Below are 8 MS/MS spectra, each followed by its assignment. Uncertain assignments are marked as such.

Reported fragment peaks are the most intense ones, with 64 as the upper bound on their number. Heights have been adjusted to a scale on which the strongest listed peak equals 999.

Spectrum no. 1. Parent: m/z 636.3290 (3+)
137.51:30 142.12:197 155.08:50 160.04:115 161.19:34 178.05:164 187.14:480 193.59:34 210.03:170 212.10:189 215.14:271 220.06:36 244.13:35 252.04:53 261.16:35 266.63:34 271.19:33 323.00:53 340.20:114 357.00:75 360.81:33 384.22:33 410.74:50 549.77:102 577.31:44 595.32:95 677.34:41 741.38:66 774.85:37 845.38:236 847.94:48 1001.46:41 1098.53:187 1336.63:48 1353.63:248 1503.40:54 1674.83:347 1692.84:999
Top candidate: ITPNKPGTPGVGNNNNANK [fairly confident, 90%]
Elemental formula: C79H131N27O28
Cleavages seen: 5 of 18
Order taken from the database: I1-T2, P3-N4, K5-T8, P9-V11, G12-A17, N18-K19
Fragment matches:
137.51 30 unknown
142.12 197 unknown
155.08 50 internal PG
160.04 115 unknown
161.19 34 unknown
178.05 164 unknown
187.14 480 a2
193.59 34 unknown
210.03 170 unknown
212.10 189 internal PN
215.14 271 b2
220.06 36 unknown
244.13 35 y2-NH3
252.04 53 unknown
261.16 35 y2
266.63 34 unknown
271.19 33 unknown
323.00 53 unknown
340.20 114 internal PNK
357.00 75 unknown
360.81 33 unknown
384.22 33 internal KPGT
410.74 50 unknown
549.77 102 y11++
577.31 44 unknown
595.32 95 internal PNKPGT
677.34 41 unknown
741.38 66 y15++
774.85 37 unknown
845.38 236 y8
847.94 48 unknown
1001.46 41 unknown
1098.53 187 y11
1336.63 48 y14-NH3
1353.63 248 unknown
1503.40 54 unknown
1674.83 347 y17-H2O
1692.84 999 y17

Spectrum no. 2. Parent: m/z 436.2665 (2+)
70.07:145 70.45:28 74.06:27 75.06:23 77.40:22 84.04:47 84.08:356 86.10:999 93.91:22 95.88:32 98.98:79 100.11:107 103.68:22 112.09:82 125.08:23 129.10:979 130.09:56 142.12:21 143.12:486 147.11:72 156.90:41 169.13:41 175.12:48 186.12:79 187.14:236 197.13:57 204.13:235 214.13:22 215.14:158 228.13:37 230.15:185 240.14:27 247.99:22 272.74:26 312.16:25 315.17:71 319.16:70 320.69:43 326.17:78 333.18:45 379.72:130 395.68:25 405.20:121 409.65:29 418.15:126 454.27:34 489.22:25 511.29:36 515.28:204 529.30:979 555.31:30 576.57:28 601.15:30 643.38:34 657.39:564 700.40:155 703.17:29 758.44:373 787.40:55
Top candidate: ITKPVEGK [confident, 99%]
Elemental formula: C39H70N10O12
Cleavages seen: 6 of 7
Order taken from the database: P4-V5
Fragment matches:
70.07 145 imm(P)
70.45 28 unknown
74.06 27 imm(T)
75.06 23 unknown
77.40 22 unknown
84.04 47 imm(E-H2O)
84.08 356 imm(K-NH3)
86.10 999 imm(L/I)
93.91 22 unknown
95.88 32 unknown
98.98 79 unknown
100.11 107 unknown
103.68 22 unknown
112.09 82 unknown
125.08 23 unknown
129.10 979 y1-H2O
130.09 56 y1-NH3
142.12 21 unknown
143.12 486 unknown
147.11 72 y1
156.90 41 unknown
169.13 41 unknown
175.12 48 unknown
186.12 79 y2-H2O
187.14 236 a2
197.13 57 b2-H2O
204.13 235 y2
214.13 22 unknown
215.14 158 b2
228.13 37 unknown
230.15 185 internal TK
240.14 27 unknown
247.99 22 unknown
272.74 26 unknown
312.16 25 unknown
315.17 71 y3-H2O
319.16 70 unknown
320.69 43 y6-NH3++
326.17 78 internal PVE
333.18 45 y3
379.72 130 y7++
395.68 25 unknown
405.20 121 unknown
409.65 29 unknown
418.15 126 unknown
454.27 34 internal KPVE
489.22 25 unknown
511.29 36 y5-H2O
515.28 204 unknown
529.30 979 y5
555.31 30 unknown
576.57 28 unknown
601.15 30 unknown
643.38 34 unknown
657.39 564 y6
700.40 155 unknown
703.17 29 unknown
758.44 373 y7
787.40 55 unknown

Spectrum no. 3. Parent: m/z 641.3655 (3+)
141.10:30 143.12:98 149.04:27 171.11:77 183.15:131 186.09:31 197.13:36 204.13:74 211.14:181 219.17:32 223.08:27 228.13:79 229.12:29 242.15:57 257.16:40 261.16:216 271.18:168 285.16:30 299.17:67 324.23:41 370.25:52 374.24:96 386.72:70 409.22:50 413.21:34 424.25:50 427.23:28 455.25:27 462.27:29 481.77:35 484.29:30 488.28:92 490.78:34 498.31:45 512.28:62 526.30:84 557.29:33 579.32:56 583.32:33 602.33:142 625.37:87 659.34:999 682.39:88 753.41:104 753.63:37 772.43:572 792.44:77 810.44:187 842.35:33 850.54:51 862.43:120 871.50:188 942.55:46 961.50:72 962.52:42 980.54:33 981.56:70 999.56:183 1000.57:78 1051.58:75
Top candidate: ILIDGRPSNAINVAEALR [tentative, 60%] / anything else [tentative, 40%]
Fragment matches:
141.10 30 unknown
143.12 98 unknown
149.04 27 unknown
171.11 77 unknown
183.15 131 unknown
186.09 31 unknown
197.13 36 unknown
204.13 74 unknown
211.14 181 unknown
219.17 32 unknown
223.08 27 unknown
228.13 79 unknown
229.12 29 unknown
242.15 57 unknown
257.16 40 unknown
261.16 216 unknown
271.18 168 y2-NH3
285.16 30 unknown
299.17 67 unknown
324.23 41 unknown
370.25 52 unknown
374.24 96 unknown
386.72 70 y7++
409.22 50 unknown
413.21 34 unknown
424.25 50 unknown
427.23 28 unknown
455.25 27 unknown
462.27 29 unknown
481.77 35 unknown
484.29 30 unknown
488.28 92 y4
490.78 34 unknown
498.31 45 unknown
512.28 62 unknown
526.30 84 unknown
557.29 33 unknown
579.32 56 y11++
583.32 33 unknown
602.33 142 unknown
625.37 87 unknown
659.34 999 unknown
682.39 88 b13++
753.41 104 unknown
753.63 37 unknown
772.43 572 y7
792.44 77 unknown
810.44 187 unknown
842.35 33 unknown
850.54 51 unknown
862.43 120 unknown
871.50 188 unknown
942.55 46 unknown
961.50 72 unknown
962.52 42 unknown
980.54 33 unknown
981.56 70 unknown
999.56 183 unknown
1000.57 78 unknown
1051.58 75 unknown

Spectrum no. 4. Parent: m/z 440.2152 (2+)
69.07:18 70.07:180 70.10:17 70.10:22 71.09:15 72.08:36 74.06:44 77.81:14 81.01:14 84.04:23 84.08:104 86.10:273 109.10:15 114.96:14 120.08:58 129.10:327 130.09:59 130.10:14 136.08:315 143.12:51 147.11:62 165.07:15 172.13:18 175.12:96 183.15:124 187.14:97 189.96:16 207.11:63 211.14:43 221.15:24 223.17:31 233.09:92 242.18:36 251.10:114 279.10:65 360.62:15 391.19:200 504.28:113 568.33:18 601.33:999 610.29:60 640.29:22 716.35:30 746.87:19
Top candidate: YDPITDR [confident, 99%]
Elemental formula: C38H58N10O14
Cleavages seen: 4 of 6
Order taken from the database: Y1-D2, T5-D6
Fragment matches:
69.07 18 unknown
70.07 180 imm(P)
70.10 17 unknown
70.10 22 unknown
71.09 15 unknown
72.08 36 unknown
74.06 44 imm(T)
77.81 14 unknown
81.01 14 unknown
84.04 23 unknown
84.08 104 unknown
86.10 273 imm(L/I)
109.10 15 unknown
114.96 14 unknown
120.08 58 unknown
129.10 327 unknown
130.09 59 unknown
130.10 14 unknown
136.08 315 imm(Y)
143.12 51 unknown
147.11 62 unknown
165.07 15 unknown
172.13 18 unknown
175.12 96 y1
183.15 124 internal PI-CO
187.14 97 unknown
189.96 16 unknown
207.11 63 unknown
211.14 43 internal PI
221.15 24 unknown
223.17 31 unknown
233.09 92 unknown
242.18 36 unknown
251.10 114 a2
279.10 65 b2
360.62 15 unknown
391.19 200 y3
504.28 113 y4
568.33 18 unknown
601.33 999 y5
610.29 60 unknown
640.29 22 unknown
716.35 30 unknown
746.87 19 unknown

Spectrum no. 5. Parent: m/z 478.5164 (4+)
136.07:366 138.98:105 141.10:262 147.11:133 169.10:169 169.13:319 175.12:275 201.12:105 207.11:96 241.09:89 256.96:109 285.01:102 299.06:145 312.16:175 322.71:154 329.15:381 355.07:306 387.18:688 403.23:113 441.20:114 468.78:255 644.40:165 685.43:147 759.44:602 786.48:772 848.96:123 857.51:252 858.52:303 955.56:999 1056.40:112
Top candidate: VEKEVEEIPVDIKVER [fairly confident, 90%]
Elemental formula: C84H143N21O29
Cleavages seen: 6 of 15
Order taken from the database: V1-I8, I12-K13, V14-E15
Fragment matches:
136.07 366 unknown
138.98 105 unknown
141.10 262 unknown
147.11 133 unknown
169.10 169 unknown
169.13 319 unknown
175.12 275 y1
201.12 105 a2
207.11 96 unknown
241.09 89 unknown
256.96 109 unknown
285.01 102 unknown
299.06 145 unknown
312.16 175 internal PVD
322.71 154 y5++
329.15 381 unknown
355.07 306 unknown
387.18 688 unknown
403.23 113 y3
441.20 114 unknown
468.78 255 unknown
644.40 165 y5
685.43 147 unknown
759.44 602 y6
786.48 772 unknown
848.96 123 unknown
857.51 252 unknown
858.52 303 y7
955.56 999 y8
1056.40 112 unknown

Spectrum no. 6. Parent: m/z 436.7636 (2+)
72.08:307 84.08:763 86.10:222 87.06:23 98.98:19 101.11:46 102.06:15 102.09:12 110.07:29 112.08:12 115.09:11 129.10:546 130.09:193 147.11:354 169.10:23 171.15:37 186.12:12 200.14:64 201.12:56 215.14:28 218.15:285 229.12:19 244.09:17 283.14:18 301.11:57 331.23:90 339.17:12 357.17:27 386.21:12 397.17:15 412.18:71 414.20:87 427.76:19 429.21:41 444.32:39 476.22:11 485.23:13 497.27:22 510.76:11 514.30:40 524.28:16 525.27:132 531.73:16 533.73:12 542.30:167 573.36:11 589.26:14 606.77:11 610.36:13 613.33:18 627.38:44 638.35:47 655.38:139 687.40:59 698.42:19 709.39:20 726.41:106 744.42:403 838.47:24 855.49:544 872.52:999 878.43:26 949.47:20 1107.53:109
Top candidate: KGNEIIAK [confident, 99%]
Elemental formula: C38H69N11O12
Cleavages seen: 7 of 7
Order taken from the database: none
Fragment matches:
72.08 307 unknown
84.08 763 imm(K-NH3)
86.10 222 imm(L/I)
87.06 23 imm(N)
98.98 19 unknown
101.11 46 a1
102.06 15 imm(E)
102.09 12 unknown
110.07 29 unknown
112.08 12 unknown
115.09 11 unknown
129.10 546 y1-H2O
130.09 193 y1-NH3
147.11 354 y1
169.10 23 b2-NH3
171.15 37 unknown
186.12 12 b2
200.14 64 y2-H2O
201.12 56 y2-NH3
215.14 28 unknown
218.15 285 y2
229.12 19 unknown
244.09 17 unknown
283.14 18 b3-NH3
301.11 57 internal GNE
331.23 90 y3
339.17 12 internal NEI-H2O
357.17 27 internal NEI
386.21 12 unknown
397.17 15 unknown
412.18 71 b4-NH3
414.20 87 internal GNEI
427.76 19 prec-H2O++
429.21 41 b4
444.32 39 y4
476.22 11 unknown
485.23 13 unknown
497.27 22 unknown
510.76 11 unknown
514.30 40 a5
524.28 16 b5-H2O
525.27 132 b5-NH3
531.73 16 unknown
533.73 12 unknown
542.30 167 b5
573.36 11 y5
589.26 14 unknown
606.77 11 unknown
610.36 13 unknown
613.33 18 unknown
627.38 44 a6
638.35 47 b6-NH3
655.38 139 b6
687.40 59 y6
698.42 19 a7
709.39 20 b7-NH3
726.41 106 b7
744.42 403 y7
838.47 24 unknown
855.49 544 unknown
872.52 999 prec
878.43 26 unknown
949.47 20 unknown
1107.53 109 unknown

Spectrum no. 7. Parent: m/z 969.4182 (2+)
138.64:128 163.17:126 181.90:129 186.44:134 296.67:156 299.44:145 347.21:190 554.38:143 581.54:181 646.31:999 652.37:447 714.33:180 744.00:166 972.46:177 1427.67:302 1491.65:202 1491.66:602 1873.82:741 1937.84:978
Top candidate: SGGSGTPEFM(ox)STHPSDATR [tentative, 60%] / anything else [tentative, 40%]
Fragment matches:
138.64 128 unknown
163.17 126 unknown
181.90 129 unknown
186.44 134 unknown
296.67 156 unknown
299.44 145 unknown
347.21 190 y3
554.38 143 unknown
581.54 181 unknown
646.31 999 y6
652.37 447 unknown
714.33 180 unknown
744.00 166 unknown
972.46 177 unknown
1427.67 302 unknown
1491.65 202 unknown
1491.66 602 y13
1873.82 741 unknown
1937.84 978 prec

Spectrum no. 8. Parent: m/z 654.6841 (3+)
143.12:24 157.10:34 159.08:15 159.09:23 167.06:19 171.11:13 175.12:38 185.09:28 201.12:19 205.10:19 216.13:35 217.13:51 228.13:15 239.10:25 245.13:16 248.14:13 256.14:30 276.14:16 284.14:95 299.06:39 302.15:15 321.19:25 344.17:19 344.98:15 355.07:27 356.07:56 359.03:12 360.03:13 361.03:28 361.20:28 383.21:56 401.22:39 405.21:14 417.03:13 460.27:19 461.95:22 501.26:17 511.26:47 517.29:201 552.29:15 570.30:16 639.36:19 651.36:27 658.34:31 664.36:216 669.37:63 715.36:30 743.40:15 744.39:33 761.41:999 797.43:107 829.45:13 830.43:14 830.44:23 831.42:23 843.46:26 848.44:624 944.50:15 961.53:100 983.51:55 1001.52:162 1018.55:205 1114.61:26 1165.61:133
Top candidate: ASKPWVQFGISPFGVWR [confident, 99%]
Elemental formula: C96H136N24O21
Cleavages seen: 13 of 16
Order taken from the database: A1-S2, K3-W5
Fragment matches:
143.12 24 internal GI-CO
157.10 34 internal GV
159.08 15 b2
159.09 23 imm(W)
167.06 19 unknown
171.11 13 internal GI
175.12 38 y1
185.09 28 internal SP
201.12 19 internal IS
205.10 19 internal FG
216.13 35 internal SK
217.13 51 internal PF-CO
228.13 15 internal VQ
239.10 25 unknown
245.13 16 internal PF
248.14 13 internal QF-CO
256.14 30 internal PW-CO
276.14 16 internal QF
284.14 95 internal PW
299.06 39 unknown
302.15 15 internal PFG
321.19 25 unknown
344.17 19 y2-NH3
344.98 15 unknown
355.07 27 unknown
356.07 56 unknown
359.03 12 unknown
360.03 13 unknown
361.03 28 unknown
361.20 28 y2
383.21 56 internal PWV
401.22 39 internal PFGV
405.21 14 internal FGIS
417.03 13 unknown
460.27 19 y3
461.95 22 unknown
501.26 17 b9++
511.26 47 internal PWVQ
517.29 201 y4
552.29 15 b5-H2O
570.30 16 b5
639.36 19 unknown
651.36 27 b6-H2O
658.34 31 internal PWVQF
664.36 216 y5
669.37 63 b6
715.36 30 internal PWVQFG
743.40 15 unknown
744.39 33 unknown
761.41 999 y6
797.43 107 b7
829.45 13 unknown
830.43 14 y7-H2O
830.44 23 unknown
831.42 23 y7-NH3
843.46 26 unknown
848.44 624 y7
944.50 15 b8
961.53 100 y8
983.51 55 b9-H2O
1001.52 162 b9
1018.55 205 y9
1114.61 26 b10
1165.61 133 y10

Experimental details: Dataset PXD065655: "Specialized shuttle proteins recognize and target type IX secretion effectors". The sample under study is from Flavobacterium johnsoniae. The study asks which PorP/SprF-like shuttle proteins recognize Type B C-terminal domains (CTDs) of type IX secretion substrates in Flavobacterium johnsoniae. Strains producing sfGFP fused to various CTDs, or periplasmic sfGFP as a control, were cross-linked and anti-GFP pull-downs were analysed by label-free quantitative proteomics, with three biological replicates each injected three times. Enzymatic digestion was performed using trypsin. MS used: Q Exactive Plus. Fragment m/z values are singly charged equivalents where a charge could be assigned, and as recorded otherwise.